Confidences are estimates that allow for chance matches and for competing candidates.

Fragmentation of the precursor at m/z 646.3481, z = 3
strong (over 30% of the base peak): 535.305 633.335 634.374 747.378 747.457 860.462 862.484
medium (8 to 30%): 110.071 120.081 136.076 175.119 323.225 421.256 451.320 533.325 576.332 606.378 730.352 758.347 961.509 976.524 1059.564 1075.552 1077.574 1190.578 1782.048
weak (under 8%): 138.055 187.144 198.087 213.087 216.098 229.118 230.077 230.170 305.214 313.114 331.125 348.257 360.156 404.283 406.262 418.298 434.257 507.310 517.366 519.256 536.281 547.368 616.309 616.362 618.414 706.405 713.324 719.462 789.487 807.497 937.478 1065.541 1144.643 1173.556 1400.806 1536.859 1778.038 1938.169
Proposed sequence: (+304.21)-TEVIDNTLNPDFVR (99%)
Chemical formula: C79[13C]7H138N20[15N]2O28 | Monoisotopic mass: 1936.0226 Da | Observed mass: 1936.022 Da | Order taken from the database: F12-V13
Peak identities: 634.374 b3 | 633.335 y5 | 747.378 y6 | 535.305 b2 | 862.484 b5 | 747.457 b4 | 860.462 y7 | 421.256 y3 | 1059.564 b7-H2O | 175.119 y1 | 976.524 b6 | 120.081 immonium F | 606.378 a3 | 1077.574 b7 | 730.352 y6-NH3 | 961.509 y8 | 1190.578 y10 | 1075.552 y9 | 1173.556 y10-NH3 | 406.262 b1 | 305.214 whole tag | 229.118 internal-EV | 313.114 internal-DNT-H2O | 536.281 y4 | 360.156 internal-PDF | 616.309 y5-NH3 | 719.462 a4 | 213.087 internal-PD | 230.077 internal-DN | 198.087 internal-NT-H2O | 216.098 internal-NT | 507.310 a2 | 331.125 internal-DNT | 616.362 b3-H2O | 519.256 y4-NH3

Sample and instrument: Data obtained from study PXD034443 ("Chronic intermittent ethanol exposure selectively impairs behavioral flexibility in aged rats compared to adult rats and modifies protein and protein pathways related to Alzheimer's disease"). Sample organism: Rattus norvegicus. Digestion: trypsin. What were the spectra measured on? Q Exactive HF.